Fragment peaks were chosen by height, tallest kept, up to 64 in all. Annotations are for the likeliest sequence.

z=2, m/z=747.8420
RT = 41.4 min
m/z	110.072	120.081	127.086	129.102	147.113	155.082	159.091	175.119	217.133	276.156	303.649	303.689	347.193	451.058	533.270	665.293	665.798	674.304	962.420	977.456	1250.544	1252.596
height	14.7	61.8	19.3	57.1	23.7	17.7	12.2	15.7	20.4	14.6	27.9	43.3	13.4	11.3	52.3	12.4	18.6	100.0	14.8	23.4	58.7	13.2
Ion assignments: 147.113 y1, 276.156 y2, 347.193 y3, 533.270 y4, 977.456 y8, 1250.544 y11, 674.304 y12++, 962.420 b9, 129.102 y1-H2O, 665.293 y12-H2O++, 665.798 y12-NH3++, 217.133 a2, 127.086 PG-CO internal, 155.082 PG internal, 120.081 imm(F), 159.091 imm(W)
Proposed peptide: FPGSETDLDWAEK
How sure: 99%
Calculated mass: 1493.6674 Da | Precursor error: +1.3 ppm | Cleavages seen: 7 of 12 | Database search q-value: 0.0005 | Measured neutral mass: 1493.669 Da

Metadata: Organism of origin: Burkholderia sp. H5.7(2011). Recorded for this sample: strain: SRS-46; genome: SAMN08567954; material: cells; treatment: uranyl nitrate; dose: 1000 µM uranium; time: 1 day; medium: 4 M medium with 0.04% yeast extract. Proteolytic enzyme: trypsin. Which instrument? Q Exactive.